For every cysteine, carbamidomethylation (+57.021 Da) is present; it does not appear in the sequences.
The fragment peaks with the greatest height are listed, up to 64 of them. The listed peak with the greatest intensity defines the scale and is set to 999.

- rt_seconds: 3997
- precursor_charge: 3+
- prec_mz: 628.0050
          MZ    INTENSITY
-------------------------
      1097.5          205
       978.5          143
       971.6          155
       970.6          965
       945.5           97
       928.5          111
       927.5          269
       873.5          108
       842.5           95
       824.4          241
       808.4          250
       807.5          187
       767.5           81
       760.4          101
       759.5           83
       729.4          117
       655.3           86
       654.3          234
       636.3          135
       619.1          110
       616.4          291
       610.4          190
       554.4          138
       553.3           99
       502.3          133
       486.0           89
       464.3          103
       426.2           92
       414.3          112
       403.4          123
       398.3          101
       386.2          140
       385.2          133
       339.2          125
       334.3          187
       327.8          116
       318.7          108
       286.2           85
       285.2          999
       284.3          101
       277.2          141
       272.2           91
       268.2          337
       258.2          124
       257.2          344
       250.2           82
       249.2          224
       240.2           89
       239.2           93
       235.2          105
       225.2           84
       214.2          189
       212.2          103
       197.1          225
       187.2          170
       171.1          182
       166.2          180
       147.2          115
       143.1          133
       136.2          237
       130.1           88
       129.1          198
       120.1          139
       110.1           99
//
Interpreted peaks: y1 at 147.2, y3 at 403.4, y4 at 502.3, y5 at 616.4, y6 at 729.4, y8 at 927.5, y8++ at 464.3, y10 at 1097.5, b8 at 842.5, y2-H2O at 257.2, y3-H2O at 385.2, y3-NH3 at 386.2, b2-NH3 at 225.2, b3-NH3 at 339.2, b4-NH3 at 426.2, b5-H2O at 553.3, b6-H2O at 654.3, b7-H2O at 767.5, a2 at 214.2, b6-H2O isotope at 655.3, y8 isotope at 928.5
Call: QINSQTLGLD[-18.0106]TLNVQQK
Est. probability: 0.50
Not ruled out: QINSQTLGLDT[-18.0106]LNVQQK (prob. 0.30); QINSQT[-18.0106]LGLDTLNVQQK (prob. 0.05); something else (prob. 0.15)

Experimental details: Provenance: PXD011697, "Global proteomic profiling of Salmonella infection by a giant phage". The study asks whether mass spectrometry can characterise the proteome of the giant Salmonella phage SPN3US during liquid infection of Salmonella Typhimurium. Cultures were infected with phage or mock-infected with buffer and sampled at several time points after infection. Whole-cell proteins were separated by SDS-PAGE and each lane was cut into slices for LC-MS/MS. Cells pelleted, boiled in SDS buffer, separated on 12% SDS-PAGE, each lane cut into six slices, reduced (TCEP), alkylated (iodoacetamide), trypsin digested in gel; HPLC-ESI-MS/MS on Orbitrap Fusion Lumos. Peptides were generated by digestion with trypsin. These spectra were measured on Orbitrap Fusion Lumos. Fragment m/z values are accurate only to about 0.5.